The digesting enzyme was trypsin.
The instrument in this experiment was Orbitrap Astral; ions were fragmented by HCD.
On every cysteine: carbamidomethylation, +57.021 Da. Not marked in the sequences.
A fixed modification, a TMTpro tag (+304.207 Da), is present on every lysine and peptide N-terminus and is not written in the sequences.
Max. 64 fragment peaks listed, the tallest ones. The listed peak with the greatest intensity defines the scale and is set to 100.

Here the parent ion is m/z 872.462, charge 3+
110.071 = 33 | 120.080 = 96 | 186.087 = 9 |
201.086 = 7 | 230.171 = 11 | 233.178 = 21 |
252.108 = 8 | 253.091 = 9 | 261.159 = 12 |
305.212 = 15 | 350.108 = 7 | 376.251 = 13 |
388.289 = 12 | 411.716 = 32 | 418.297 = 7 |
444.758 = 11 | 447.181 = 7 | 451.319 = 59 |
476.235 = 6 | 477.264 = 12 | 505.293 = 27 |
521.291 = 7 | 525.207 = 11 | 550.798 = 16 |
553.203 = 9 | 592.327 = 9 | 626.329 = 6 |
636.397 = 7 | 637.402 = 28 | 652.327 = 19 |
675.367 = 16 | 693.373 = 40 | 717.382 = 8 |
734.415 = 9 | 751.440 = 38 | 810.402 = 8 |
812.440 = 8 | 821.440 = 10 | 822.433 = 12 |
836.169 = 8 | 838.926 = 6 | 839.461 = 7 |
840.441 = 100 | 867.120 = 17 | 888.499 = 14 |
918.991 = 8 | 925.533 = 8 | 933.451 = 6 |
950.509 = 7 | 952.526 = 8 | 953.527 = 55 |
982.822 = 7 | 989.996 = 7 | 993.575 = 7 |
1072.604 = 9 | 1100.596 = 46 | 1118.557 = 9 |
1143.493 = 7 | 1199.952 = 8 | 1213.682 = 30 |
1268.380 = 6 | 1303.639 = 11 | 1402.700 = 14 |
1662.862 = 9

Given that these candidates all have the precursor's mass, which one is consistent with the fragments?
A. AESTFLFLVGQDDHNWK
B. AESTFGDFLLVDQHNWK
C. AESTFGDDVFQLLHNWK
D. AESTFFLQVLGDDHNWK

AESTFLFLVGQDDHNWK, candidate A. Matched b and y ions: 19 for A, 11 for B, 11 for C and 13 for D.

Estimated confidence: secure
Peak annotations: 110.071 [Imm-H]; 120.080 [Imm-F]; 186.087 [internal GQ]; 252.108 [internal HN]; 253.091 [internal DH]; 261.159 [internal FL]; 305.212 [cleaved tag]; 376.251 [b(1)]; 444.758 [y(4)^2+]; 451.319 [y(1)]; 505.293 [b(2)]; 592.327 [b(3)]; 637.402 [y(2)]; 652.327 [y(8)^2+]; 675.367 [b(4)-H2O]; 693.373 [b(4)]; 734.415 [y(3)-NH3]; 751.440 [y(3)]; 822.433 [b(5)-H2O]; 840.441 [b(5)]; 888.499 [y(4)]; 925.533 [a(6)]; 953.527 [b(6)]; 989.996 [b(15)^2+]; 1072.604 [a(7)]; 1100.596 [b(7)]; 1118.557 [y(6)]; 1213.682 [b(8)]; 1303.639 [y(8)]; 1402.700 [y(9)]; 1662.862 [y(11)]